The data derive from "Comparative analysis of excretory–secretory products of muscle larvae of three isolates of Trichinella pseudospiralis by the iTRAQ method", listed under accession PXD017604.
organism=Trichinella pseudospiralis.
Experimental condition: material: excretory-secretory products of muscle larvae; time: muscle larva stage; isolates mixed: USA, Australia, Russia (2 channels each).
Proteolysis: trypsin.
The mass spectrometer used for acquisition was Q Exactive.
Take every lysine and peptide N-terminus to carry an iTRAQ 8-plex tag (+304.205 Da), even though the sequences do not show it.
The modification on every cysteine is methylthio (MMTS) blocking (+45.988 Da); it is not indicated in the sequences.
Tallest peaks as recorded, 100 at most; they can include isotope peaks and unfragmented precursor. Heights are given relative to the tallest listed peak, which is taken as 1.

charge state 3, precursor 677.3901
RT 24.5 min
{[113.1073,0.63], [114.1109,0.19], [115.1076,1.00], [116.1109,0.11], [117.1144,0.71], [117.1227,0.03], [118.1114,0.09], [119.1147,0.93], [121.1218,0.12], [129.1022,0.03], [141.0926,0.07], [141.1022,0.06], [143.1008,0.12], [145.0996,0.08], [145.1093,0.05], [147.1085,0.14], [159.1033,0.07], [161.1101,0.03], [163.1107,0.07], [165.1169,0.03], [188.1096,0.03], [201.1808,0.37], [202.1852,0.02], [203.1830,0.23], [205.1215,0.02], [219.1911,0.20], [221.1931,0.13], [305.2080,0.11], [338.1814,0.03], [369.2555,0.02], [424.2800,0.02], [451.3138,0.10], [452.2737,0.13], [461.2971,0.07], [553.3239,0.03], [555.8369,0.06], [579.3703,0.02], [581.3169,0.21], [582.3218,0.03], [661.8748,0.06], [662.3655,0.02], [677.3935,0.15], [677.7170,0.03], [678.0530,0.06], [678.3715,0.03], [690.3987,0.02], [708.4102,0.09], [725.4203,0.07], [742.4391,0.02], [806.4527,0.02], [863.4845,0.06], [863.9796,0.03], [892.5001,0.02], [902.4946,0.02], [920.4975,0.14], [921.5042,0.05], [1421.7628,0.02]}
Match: FEPKPN(deam)EQK
P(correct): 98%
Elemental formula: C71[13C]21H148N21[15N]3O26
Calculated mass: 2029.1612 Da
Intensity explained: 68%
Backbone bonds with an ion: 6 of 8
Protein: Chymotrypsin-like elastase family member 1 (CELA1, A0A0V1EYQ1)
Location: 294-302
Taxon: Trichinella pseudospiralis
Precursor neutral mass: 2029.148 Da
Matched peaks:
* 451.31 = y1
* 579.37 = y2
* 708.41 = y3
* 920.50 = y5
* 725.42 = y7²⁺
* 452.27 = b1
* 581.32 = b2
* 555.84 = b4²⁺
* 661.87 = b6²⁺
* 690.40 = y3-H2O
* 424.28 = a1
* 553.32 = a2
* 305.21 = intact tag
* 113.11 = reporter
* 114.11 = reporter
* 115.11 = reporter
* 116.11 = reporter
* 117.11 = reporter
* 117.12 = reporter
* 118.11 = reporter
* 119.11 = reporter
* 121.12 = reporter
* 582.32 = b2 M+1
* 921.50 = y5 M+1